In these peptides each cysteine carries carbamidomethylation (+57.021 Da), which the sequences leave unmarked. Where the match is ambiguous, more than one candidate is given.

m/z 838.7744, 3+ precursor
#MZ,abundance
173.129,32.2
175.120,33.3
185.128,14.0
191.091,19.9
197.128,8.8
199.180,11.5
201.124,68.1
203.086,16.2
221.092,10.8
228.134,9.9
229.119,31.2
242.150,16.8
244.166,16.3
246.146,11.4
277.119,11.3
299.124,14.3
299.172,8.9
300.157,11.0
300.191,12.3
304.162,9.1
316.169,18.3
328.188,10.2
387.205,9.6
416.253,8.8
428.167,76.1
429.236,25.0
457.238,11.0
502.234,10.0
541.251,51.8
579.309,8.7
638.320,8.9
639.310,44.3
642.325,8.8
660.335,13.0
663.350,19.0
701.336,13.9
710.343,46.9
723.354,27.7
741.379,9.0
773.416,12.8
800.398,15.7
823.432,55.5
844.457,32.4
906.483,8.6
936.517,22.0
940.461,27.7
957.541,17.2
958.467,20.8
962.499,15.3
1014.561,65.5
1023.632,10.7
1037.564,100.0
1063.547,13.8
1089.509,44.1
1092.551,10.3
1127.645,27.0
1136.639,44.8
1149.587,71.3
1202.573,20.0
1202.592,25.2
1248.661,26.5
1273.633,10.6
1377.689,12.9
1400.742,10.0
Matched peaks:
  1089.51 b_12
  940.46 b_11-H2O
  1202.59 b_13
  958.47 b_11
  316.17 b_3
  203.09 b_2
  800.40 b_9
  701.34 b_8
  246.15 y_3
  1273.63 b_14
  502.23 b_5
  228.13 y_3-H2O
  387.21 b_4
Best candidate: MALADAGAVTGMLASGAAVGQAVAALLGG
Confidence: 0.90
Next best: nothing close
Molecular formula: C107H184N30O35S2 | Calculated monoisotopic mass: 2513.2982 Da | Backbone bonds with an ion: 11 of 28 | Species: Streptomyces rimosus

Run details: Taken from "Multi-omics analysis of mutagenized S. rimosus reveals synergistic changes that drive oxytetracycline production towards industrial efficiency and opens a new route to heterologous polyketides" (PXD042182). This one is from Streptomyces rimosus subsp. rimosus. Conditions of this sample: material: cells. The proteins had been digested by trypsin. The instrument in this experiment was Q Exactive HF. Fragment m/z values are singly charged equivalents where a charge could be assigned, and as recorded otherwise.